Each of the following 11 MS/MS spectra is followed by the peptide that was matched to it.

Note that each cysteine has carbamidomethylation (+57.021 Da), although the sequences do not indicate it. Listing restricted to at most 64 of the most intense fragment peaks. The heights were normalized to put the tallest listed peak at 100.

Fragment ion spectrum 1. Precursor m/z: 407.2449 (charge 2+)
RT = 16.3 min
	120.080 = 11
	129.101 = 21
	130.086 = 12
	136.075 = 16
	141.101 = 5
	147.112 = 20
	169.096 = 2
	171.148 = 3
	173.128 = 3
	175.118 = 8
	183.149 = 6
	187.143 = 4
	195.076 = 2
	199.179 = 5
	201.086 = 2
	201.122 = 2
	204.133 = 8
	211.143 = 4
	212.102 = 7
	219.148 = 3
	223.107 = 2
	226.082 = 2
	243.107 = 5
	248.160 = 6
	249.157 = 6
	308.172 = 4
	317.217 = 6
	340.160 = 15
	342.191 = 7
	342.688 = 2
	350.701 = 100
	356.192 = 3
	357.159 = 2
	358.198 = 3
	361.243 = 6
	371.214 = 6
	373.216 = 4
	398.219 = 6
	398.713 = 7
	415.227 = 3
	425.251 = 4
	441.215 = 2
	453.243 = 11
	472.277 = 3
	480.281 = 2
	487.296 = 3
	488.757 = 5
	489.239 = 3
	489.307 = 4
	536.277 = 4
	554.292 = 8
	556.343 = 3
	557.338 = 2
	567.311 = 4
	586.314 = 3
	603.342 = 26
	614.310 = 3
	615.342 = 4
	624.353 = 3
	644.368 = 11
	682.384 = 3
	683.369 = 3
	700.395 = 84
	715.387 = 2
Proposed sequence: IPNQLTK
Certainty: 99%
Share of listed intensity explained: 66%
Backbone bonds with an ion: 5 of 6
What each peak is: 350.701 [y6^2] | 700.395 [y6] | 603.342 [y5] | 129.101 [y1-H2O] | 147.112 [y1] | 340.160 [internal-PNQ] | 130.086 [y1-NH3] | 453.243 [b4] | 554.292 [internal-PNQLT] | 212.102 [internal-PN] | 342.191 [y6-NH3^2] | 183.149 [a2] | 248.160 [y2] | 361.243 [y3] | 243.107 [internal-NQ] | 211.143 [b2] | 425.251 [a4] | 586.314 [y5-NH3] | 682.384 [y6-H2O] | 356.192 [internal-NQL] | 472.277 [y4-NH3] | 683.369 [y6-NH3]

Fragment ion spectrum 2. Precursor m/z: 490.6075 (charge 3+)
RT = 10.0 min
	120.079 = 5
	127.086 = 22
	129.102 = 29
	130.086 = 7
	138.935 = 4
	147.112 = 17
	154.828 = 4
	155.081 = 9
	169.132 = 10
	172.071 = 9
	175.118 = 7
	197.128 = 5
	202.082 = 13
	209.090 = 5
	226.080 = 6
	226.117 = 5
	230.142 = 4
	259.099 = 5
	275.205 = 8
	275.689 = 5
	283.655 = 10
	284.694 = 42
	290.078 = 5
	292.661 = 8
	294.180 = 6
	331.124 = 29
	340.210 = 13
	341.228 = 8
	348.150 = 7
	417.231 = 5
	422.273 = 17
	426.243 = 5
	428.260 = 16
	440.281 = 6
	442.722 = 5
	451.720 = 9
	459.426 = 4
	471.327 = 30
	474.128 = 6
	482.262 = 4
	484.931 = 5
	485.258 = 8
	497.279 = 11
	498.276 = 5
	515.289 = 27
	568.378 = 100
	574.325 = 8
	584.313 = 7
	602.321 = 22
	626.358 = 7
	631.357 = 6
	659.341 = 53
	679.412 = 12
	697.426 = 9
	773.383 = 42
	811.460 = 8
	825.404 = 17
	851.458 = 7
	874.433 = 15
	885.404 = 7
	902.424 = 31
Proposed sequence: RIASSSGNEPPVKK
Certainty: 99%
Share of listed intensity explained: 75%
Backbone bonds with an ion: 10 of 13
What each peak is: 568.378 [y5] | 659.341 [b7] | 284.694 [y5^2] | 773.383 [b8] | 902.424 [b9] | 471.327 [y4] | 129.102 [y1-H2O] | 515.289 [b5] | 127.086 [b2-NH3^2] | 602.321 [b6] | 147.112 [y1] | 422.273 [internal-PPVK] | 428.260 [b4] | 874.433 [a9] | 340.210 [y6-H2O^2] | 679.412 [y6-H2O] | 497.279 [b5-H2O] | 169.132 [internal-PV-CO] | 697.426 [y6] | 451.720 [b9^2] | 172.071 [internal-GN] | 341.228 [b3] | 275.205 [y2] | 574.325 [a6] | 292.661 [b6-H2O^2] | 811.460 [y7] | 851.458 [y8-NH3] | 130.086 [y1-NH3] | 885.404 [b9-NH3] | 584.313 [b6-H2O] | 294.180 [internal-PPV] | 197.128 [internal-PV] | 484.931 [prec-NH3^3]

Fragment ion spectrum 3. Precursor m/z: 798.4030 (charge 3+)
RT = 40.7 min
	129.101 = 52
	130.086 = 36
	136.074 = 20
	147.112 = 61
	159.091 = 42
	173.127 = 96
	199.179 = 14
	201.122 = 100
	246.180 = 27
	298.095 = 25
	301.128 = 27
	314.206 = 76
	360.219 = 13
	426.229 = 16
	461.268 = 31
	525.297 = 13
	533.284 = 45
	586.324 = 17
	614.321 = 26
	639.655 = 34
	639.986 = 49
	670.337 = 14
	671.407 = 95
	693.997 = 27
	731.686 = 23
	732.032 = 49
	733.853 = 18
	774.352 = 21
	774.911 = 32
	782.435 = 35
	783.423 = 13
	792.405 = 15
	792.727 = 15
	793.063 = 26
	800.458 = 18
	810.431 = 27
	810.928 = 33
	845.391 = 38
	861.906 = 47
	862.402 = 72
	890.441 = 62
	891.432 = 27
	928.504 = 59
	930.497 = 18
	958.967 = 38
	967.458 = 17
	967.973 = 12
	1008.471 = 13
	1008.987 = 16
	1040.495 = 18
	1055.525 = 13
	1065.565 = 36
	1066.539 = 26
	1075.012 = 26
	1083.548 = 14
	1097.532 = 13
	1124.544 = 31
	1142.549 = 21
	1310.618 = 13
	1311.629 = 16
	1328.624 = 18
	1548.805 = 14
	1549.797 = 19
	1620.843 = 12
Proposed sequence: SILYHCAPLSWHEQPITNVK
Certainty: 90%
Share of listed intensity explained: 79%
Backbone bonds with an ion: 15 of 19
What each peak is: 201.122 [b2] | 173.127 [a2] | 671.407 [y6] | 314.206 [b3] | 862.402 [b14^2 13C] | 890.441 [y15^2] | 147.112 [y1] | 928.504 [y8] | 129.101 [y1-H2O] | 861.906 [b14^2] | 533.284 [y9^2] | 159.091 [immonium W] | 958.967 [y16^2] | 845.391 [b7] | 1065.565 [y9] | 130.086 [y1-NH3] | 782.435 [y7-NH3] | 810.928 [y14^2 13C] | 774.911 [y13^2] | 1124.544 [b10-H2O] | 461.268 [y4] | 693.997 [y17^3] | 301.128 [internal-YH] | 810.431 [y14^2] | 246.180 [y2] | 614.321 [b5] | 793.063 [prec-NH3^3 13C] | 298.095 [internal-HC] | 1142.549 [b10] | 774.352 [b6] | 136.074 [immonium Y] | 1549.797 [y13 13C] | 1040.495 [y17^2] | 1328.624 [b11] | 1008.987 [b17-NH3^2] | 1311.629 [b11-H2O 13C] | 426.229 [internal-PITN] | 792.727 [prec-NH3^3] | 792.405 [prec-H2O^3] | 1548.805 [y13] | 1008.471 [b17-H2O^2] | 1310.618 [b11-H2O] | 360.219 [y3] | 1055.525 [b9] | 525.297 [internal-PITNV]

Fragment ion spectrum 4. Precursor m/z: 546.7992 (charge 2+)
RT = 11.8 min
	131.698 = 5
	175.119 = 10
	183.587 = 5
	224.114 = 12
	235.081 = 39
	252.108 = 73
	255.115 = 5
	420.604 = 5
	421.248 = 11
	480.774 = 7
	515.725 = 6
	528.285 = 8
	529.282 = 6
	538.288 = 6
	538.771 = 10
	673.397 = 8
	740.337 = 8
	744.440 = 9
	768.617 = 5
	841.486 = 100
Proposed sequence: NHPAAASVVAR
Certainty: 90%
Share of listed intensity explained: 81%
Backbone bonds with an ion: 4 of 10
What each peak is: 841.486 [y9] | 252.108 [b2] | 235.081 [b2-NH3] | 224.114 [a2] | 421.248 [y9^2] | 175.119 [y1] | 744.440 [y8] | 673.397 [y7] | 480.774 [y10-H2O^2] | 538.288 [prec-NH3^2]

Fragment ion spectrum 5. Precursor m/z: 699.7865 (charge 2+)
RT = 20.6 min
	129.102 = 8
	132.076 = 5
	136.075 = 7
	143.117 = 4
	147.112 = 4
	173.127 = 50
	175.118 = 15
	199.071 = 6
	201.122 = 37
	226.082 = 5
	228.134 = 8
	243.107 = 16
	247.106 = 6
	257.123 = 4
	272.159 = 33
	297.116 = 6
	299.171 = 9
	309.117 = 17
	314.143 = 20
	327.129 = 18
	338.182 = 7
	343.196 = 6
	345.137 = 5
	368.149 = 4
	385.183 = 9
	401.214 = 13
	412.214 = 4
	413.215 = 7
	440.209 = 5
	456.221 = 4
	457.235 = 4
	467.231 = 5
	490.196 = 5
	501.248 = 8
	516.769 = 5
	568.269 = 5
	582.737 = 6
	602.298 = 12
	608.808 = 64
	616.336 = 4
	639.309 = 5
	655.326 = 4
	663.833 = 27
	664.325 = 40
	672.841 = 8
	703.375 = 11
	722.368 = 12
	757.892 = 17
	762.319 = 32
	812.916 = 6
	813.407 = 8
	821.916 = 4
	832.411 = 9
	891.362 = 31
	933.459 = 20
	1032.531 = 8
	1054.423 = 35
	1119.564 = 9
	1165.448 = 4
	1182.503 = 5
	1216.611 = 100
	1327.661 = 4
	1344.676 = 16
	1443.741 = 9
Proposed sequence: ESQYECTYYR
Certainty: 99%
Share of listed intensity explained: 22%
Backbone bonds with an ion: 7 of 9
What each peak is: 1054.423 [y7] | 762.319 [y5] | 891.362 [y6] | 327.129 [b3-H2O] | 175.118 [y1] | 602.298 [y4] | 501.248 [y3] | 338.182 [y2] | 136.075 [immonium Y] | 199.071 [b2-H2O] | 582.737 [y8-H2O^2] | 490.196 [b4-H2O] | 345.137 [b3] | 1165.448 [y8-NH3]

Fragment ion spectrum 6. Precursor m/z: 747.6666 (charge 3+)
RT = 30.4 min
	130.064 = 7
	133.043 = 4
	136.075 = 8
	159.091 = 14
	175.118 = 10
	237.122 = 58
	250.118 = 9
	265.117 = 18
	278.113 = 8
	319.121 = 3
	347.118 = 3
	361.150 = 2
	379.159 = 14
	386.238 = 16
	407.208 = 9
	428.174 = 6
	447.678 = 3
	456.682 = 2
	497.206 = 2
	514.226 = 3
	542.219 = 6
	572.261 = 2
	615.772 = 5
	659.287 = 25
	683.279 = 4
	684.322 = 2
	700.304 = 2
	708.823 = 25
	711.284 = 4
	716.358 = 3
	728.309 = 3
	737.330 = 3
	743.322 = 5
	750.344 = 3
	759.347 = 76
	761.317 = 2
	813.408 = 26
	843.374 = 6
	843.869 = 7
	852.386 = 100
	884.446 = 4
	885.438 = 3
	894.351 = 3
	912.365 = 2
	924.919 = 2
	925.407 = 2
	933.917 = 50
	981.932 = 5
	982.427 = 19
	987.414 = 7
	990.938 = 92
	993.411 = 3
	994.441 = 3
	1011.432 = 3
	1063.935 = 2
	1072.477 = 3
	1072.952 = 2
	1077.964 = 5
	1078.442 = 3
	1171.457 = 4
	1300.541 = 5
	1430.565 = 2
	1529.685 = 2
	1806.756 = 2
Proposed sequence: CHEQGVNSVCWAPGSADPAAK
Certainty: 90%
Share of listed intensity explained: 18%
Backbone bonds with an ion: 9 of 20
What each peak is: 813.408 [y9] | 708.823 [y14^2] | 386.238 [y4] | 159.091 [immonium W] | 407.208 [y9^2] | 615.772 [y12^2] | 1171.457 [b10] | 884.446 [y10] | 133.043 [a1] | 711.284 [b6] | 1011.432 [b9] | 447.678 [b8-H2O^2] | 894.351 [b8-H2O] | 716.358 [y8] | 993.411 [b9-H2O] | 912.365 [b8] | 456.682 [b8^2] | 497.206 [b9-H2O^2]

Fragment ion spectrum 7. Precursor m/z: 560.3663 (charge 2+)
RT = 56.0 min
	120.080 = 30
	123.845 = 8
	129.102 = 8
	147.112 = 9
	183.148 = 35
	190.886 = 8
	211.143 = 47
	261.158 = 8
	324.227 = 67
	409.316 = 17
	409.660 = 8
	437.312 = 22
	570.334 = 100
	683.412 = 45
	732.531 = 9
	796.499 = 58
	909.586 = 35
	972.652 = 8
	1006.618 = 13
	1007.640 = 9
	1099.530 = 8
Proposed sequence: LPLIIPALNR
Certainty: 90%
Share of listed intensity explained: 77%
Backbone bonds with an ion: 4 of 9
What each peak is: 570.334 [y5] | 324.227 [b3] | 796.499 [y7] | 211.143 [b2] | 683.412 [y6] | 183.148 [a2] | 909.586 [y8] | 437.312 [b4] | 409.316 [a4]

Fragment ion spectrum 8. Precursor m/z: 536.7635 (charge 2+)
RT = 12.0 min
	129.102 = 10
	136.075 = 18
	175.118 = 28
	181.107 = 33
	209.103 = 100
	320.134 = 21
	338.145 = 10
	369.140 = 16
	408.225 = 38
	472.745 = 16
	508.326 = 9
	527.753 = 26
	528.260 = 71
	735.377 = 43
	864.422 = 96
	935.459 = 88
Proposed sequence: HAETMSQIR
Certainty: 99%
Share of listed intensity explained: 72%
Backbone bonds with an ion: 4 of 8
What each peak is: 209.103 [b2] | 864.422 [y7] | 935.459 [y8] | 735.377 [y6] | 181.107 [a2] | 175.118 [y1] | 527.753 [prec-H2O^2] | 320.134 [b3-H2O] | 338.145 [b3]

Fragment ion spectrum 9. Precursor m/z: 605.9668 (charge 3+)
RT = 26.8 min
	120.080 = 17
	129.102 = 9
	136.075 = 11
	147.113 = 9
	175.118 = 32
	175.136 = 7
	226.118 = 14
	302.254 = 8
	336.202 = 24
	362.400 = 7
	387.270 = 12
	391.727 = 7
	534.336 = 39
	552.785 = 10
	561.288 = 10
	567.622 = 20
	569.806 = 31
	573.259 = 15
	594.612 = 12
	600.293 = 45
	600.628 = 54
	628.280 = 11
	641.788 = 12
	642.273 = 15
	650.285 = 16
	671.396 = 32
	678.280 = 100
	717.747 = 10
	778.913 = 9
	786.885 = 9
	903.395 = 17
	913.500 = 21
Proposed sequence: DRDYGAPQNQHFVLR
Certainty: 90%
Share of listed intensity explained: 81%
Backbone bonds with an ion: 7 of 14
What each peak is: 678.280 [b6] | 600.628 [prec-NH3^3 13C] | 600.293 [prec-NH3^3] | 534.336 [y4] | 671.396 [y5] | 175.118 [y1] | 569.806 [y9^2] | 336.202 [y5^2] | 913.500 [y7] | 567.622 [y14^3] | 903.395 [b8] | 120.080 [immonium F] | 650.285 [a6] | 573.259 [b10^2] | 226.118 [internal-PQ] | 387.270 [y3] | 641.788 [b11^2] | 136.075 [immonium Y] | 561.288 [y9-NH3^2]

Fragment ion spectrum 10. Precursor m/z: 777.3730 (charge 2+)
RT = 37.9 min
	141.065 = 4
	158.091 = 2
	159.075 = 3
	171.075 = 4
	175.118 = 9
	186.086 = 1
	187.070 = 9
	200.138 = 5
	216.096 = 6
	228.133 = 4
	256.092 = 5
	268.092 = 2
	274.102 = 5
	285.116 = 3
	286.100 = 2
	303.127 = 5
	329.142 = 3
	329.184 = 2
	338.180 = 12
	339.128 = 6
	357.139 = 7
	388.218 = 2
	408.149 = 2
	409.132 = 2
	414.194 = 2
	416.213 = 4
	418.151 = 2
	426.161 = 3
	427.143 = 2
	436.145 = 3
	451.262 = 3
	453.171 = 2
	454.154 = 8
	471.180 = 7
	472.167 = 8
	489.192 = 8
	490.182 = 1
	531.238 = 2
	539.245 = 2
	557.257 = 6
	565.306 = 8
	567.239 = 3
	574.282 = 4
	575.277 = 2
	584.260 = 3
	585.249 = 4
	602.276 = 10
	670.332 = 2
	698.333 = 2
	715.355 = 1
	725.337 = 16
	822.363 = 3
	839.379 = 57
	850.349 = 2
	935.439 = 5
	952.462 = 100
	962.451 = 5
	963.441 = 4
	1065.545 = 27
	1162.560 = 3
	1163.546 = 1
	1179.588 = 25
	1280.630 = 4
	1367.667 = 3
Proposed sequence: ADSTNILNCNIYR
Certainty: 99%
Share of listed intensity explained: 82%
Backbone bonds with an ion: 11 of 12
What each peak is: 952.462 [y7] | 839.379 [y6] | 1065.545 [y8] | 1179.588 [y9] | 725.337 [y5] | 338.180 [y2] | 602.276 [b6] | 187.070 [b2] | 175.118 [y1] | 472.167 [b5-NH3] | 489.192 [b5] | 565.306 [y4] | 357.139 [b4-H2O] | 471.180 [b5-H2O] | 216.096 [internal-TN] | 303.127 [internal-STN] | 935.439 [y7-NH3] | 274.102 [b3] | 256.092 [b3-H2O] | 200.138 [internal-NI-CO] | 416.213 [internal-STNI] | 585.249 [b6-NH3] | 228.133 [internal-NI] | 1280.630 [y10] | 574.282 [a6] | 1367.667 [y11] | 451.262 [y3] | 159.075 [a2] | 584.260 [b6-H2O] | 285.116 [internal-STN-H2O] | 1162.560 [y9-NH3] | 418.151 [internal-DSTN] | 158.091 [y1-NH3] | 698.333 [b7-NH3] | 715.355 [b7]

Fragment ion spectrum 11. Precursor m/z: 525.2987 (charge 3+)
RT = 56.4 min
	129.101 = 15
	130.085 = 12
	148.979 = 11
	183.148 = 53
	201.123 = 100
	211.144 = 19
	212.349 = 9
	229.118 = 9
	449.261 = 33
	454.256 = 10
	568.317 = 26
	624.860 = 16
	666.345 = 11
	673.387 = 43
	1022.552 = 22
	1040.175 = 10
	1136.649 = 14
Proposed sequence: DLPILDKINYLEK
Certainty: 90%
Share of listed intensity explained: 87%
Backbone bonds with an ion: 5 of 12
What each peak is: 201.123 [a2] | 183.148 [internal-LP-CO] | 673.387 [y11^2] | 449.261 [y11^3] | 568.317 [y9^2] | 1022.552 [y8] | 211.144 [internal-LP] | 624.860 [y10^2] | 129.101 [y1-H2O] | 130.085 [y1-NH3] | 666.345 [y5] | 229.118 [b2]

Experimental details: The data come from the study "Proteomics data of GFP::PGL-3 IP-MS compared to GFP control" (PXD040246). The specimen is from Caenorhabditis elegans. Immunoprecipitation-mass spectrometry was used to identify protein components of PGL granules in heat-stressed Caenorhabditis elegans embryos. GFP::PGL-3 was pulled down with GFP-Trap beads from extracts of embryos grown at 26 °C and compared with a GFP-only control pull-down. Sample details: material: embryos; treatment: heat stress (26 °C); extract: GFP-Trap immunoprecipitation. The protease used was trypsin. The measurements used Orbitrap Exploris 480 as the mass spectrometer and HCD for fragmentation.